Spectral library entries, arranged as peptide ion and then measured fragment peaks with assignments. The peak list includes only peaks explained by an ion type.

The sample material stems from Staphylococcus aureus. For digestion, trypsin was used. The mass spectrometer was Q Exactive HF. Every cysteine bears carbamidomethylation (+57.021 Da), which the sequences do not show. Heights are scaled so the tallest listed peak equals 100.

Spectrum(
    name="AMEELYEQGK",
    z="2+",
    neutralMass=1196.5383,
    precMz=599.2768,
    mz=[84.045,84.081,86.097,101.072,102.056,104.053,129.102,130.087,136.076,147.113,175.090,203.085,204.135,314.183,315.166,332.128,332.193,354.166,372.177,421.172,443.225,461.236,624.298,737.383,866.426,995.471],
    intensity=[24.3,23.2,48.9,14.8,17.0,66.7,32.8,14.3,84.3,20.9,100.0,36.8,27.1,20.1,36.6,9.2,28.3,12.0,13.1,7.1,19.6,23.6,37.8,16.7,8.6,7.2],
    ann=["imm. E-H2O","imm. K-NH3","imm. L/I","imm. Q","imm. E","imm. M","y1-H2O","y1-NH3","imm. Y","y1","a2","b2","y2","y3-H2O","y3-NH3","b3","y3","int(EEL-H2O)","int(EEL)","int(YEQ)","y4-H2O","y4","y5","y6","y7","y8"]
)
Match probability: 99%

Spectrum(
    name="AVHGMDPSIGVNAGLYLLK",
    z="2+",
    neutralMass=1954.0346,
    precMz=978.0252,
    mz=[136.076,147.113,258.145,260.197,290.161,308.172,326.128,334.176,365.193,373.281,441.155,496.235,536.345,611.261,625.305,706.450,777.332,890.418,891.527,908.426,965.453,1047.620,1064.522,1249.602,1306.618,1344.789,1419.707,1647.873],
    intensity=[49.3,40.9,21.7,27.8,53.7,62.6,11.1,10.3,44.4,18.4,100.0,15.1,22.9,64.3,12.8,13.2,9.9,12.8,15.3,13.0,14.5,21.4,14.8,15.2,20.9,58.7,10.2,10.9],
    ann=["imm. Y","y1","int(SIG)","y2","b3-H2O","b3","int(HGM)","int(GLY)","b4","y3","int(HGMD)","b5","y4","b6","b13++","y6","b8-H2O","b9-H2O","y8","b9","b10","y10","b11","b13","b14","y13","b15","y16"]
)
Match probability: 99%

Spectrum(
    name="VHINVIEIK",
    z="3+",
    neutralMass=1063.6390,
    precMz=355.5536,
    mz=[84.081,86.097,110.072,129.102,130.086,147.113,209.140,237.135,260.197,350.219,365.194,371.229,389.239,464.262,502.323,563.329],
    intensity=[27.3,100.0,20.3,23.2,36.0,41.6,6.5,53.4,19.2,22.5,5.6,25.2,5.1,22.9,6.0,8.0],
    ann=["imm. K-NH3","imm. L/I","imm. H","y1-H2O","y1-NH3","y1","a2","b2","y2","b3","int(HIN)","y3-H2O","y3","b4","y4","b5"]
)
Match probability: 99%

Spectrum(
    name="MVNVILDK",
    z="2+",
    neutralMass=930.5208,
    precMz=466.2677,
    mz=[72.081,84.081,86.097,87.056,104.053,129.103,130.087,147.113,185.165,186.124,199.181,201.123,203.122,213.160,214.119,227.175,229.118,231.116,244.129,245.114,262.140,313.187,327.203,342.202,345.159,357.214,375.224,426.271,440.287,488.308,587.378,684.390,701.420,800.484],
    intensity=[19.0,10.9,22.2,3.1,64.9,15.4,9.7,18.3,3.4,29.6,3.8,1.3,100.0,4.5,56.7,2.4,1.4,12.4,4.3,2.1,29.5,14.2,21.9,3.5,7.8,2.5,26.4,1.6,1.5,15.4,4.1,2.0,7.6,2.0],
    ann=["imm. V","imm. K-NH3","imm. L/I","imm. N","imm. M","y1-H2O","y1-NH3","y1","int(VI-CO)","int(VN-CO)","int(IL-CO)","int(LD-CO)","a2","int(VI)","int(VN)","int(IL)","int(LD)","b2","y2-H2O","y2-NH3","y2","int(VNV)","int(NVI)","int(ILD)","b3","y3-H2O","y3","int(VNVI)","int(NVIL)","y4","y5","y6-NH3","y6","y7"]
)
Match probability: 99%